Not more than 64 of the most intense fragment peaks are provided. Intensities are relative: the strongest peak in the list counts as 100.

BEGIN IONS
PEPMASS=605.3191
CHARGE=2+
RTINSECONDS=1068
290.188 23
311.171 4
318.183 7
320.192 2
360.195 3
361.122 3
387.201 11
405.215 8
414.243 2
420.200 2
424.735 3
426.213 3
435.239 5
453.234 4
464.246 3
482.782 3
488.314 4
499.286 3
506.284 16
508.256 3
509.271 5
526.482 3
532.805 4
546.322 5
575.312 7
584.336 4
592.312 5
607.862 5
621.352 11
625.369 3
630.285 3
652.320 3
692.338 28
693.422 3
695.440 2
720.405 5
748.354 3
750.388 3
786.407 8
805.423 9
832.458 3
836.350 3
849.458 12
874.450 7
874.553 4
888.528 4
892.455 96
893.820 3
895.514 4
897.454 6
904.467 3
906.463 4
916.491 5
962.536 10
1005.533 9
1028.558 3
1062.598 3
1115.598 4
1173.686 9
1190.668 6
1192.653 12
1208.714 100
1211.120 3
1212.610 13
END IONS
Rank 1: [+57.0215]-FISLGEAC[+57.0215]KK
Reliability: 85%
Modified residues: carbamidomethylation on the N-terminus and carbamidomethylation on C8 | Molecular formula: C53H88N14O16S | Calculated monoisotopic mass: 1208.6223 Da | Share of listed intensity explained: 41% | Cleavages seen: 7 of 9 | Observed mass: 1208.624 Da | Order not fixed by the main ion series: C8-K10
Fragment annotation: y8 at 892.455; y6 at 692.338; a2 at 290.188; y4 at 506.284; b3-H2O at 387.201; y7 at 805.423; y9 at 1005.533; b3 at 405.215; y8-H2O at 874.450; b5 at 575.312; b2 at 318.183; y3 at 435.239

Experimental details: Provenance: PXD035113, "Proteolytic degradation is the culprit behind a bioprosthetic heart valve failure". This one is from Homo sapiens. Enzyme: trypsin. Instrument | maXis.